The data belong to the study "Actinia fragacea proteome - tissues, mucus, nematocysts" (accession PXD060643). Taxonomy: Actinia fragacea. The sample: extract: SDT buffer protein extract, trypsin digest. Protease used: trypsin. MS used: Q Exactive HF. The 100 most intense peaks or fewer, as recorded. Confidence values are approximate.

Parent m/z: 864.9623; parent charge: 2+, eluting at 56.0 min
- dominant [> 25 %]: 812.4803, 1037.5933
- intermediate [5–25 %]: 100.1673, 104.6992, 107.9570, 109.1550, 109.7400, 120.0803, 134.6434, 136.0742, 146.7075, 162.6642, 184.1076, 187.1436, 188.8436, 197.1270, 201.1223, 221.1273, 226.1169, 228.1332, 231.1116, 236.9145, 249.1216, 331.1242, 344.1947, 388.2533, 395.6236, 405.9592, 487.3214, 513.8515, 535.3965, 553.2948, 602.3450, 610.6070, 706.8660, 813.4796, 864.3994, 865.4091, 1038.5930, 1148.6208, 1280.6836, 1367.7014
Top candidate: FTISDQPQPIDVQLK, 99%
PTMs: none
Chemical formula: C78H125N19O25
Calculated monoisotopic mass: 1727.9094 Da
Precursor error: +0.4 ppm
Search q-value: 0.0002
Protein match: Cullin-associated NEDD8-dissociated protein 1-like isoform X1 (LOC116298808, A0A6P8I7D8)
Protein positions: 994-1008
Observed mass: 1727.910 Da
Fragment assignments: 1037.5933 y9+ | 812.4803 y7+ | 249.1216 b2+ | 1038.5930 y9+ isotope | 231.1116 b2-H2O+ | 221.1273 a2+ | 1367.7014 y12+ | 344.1947 b3-H2O+ | 1148.6208 y10-NH3+ | 602.3450 y5+ | 813.4796 y7+ isotope | 487.3214 y4+ | 553.2948 int(PIDVQ) | 388.2533 y3+ | 331.1242 int(SDQ) | 120.0803 imm. F | 1280.6836 y11+ | 226.1169 int(QP) | 201.1223 int(IS) | 228.1332 int(VQ)